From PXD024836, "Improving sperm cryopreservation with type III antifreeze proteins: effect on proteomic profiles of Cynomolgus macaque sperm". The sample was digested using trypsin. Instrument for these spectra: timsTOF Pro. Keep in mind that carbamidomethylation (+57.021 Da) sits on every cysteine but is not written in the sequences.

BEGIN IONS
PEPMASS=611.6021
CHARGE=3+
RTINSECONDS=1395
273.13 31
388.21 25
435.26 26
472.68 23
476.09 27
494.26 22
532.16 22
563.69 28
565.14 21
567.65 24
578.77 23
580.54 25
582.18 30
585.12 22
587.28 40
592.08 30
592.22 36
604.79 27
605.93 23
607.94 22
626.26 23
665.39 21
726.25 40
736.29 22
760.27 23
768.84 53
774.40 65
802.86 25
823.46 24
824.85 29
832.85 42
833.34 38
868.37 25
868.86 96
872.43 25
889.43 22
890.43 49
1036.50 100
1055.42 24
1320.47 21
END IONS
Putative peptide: PAEMCAHFDNDEIKR (strong)
Calculated mass: 1831.7982 Da
Precursor mass error: -7.5 ppm
Intensity explained: 28%
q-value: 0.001
Observed mass: 1831.784 Da
Specificity: one end was not made by the enzyme
Order taken from the database: E3-A6, N10-R15
Fragment assignments: 472.68 (b8++), 578.77 (y9-NH3++), 587.28 (y9++), 605.93 (parent-NH3+++), 774.40 (y6), 832.85 (y13++), 868.37 (y14++), 889.43 (y7), 1036.50 (y8)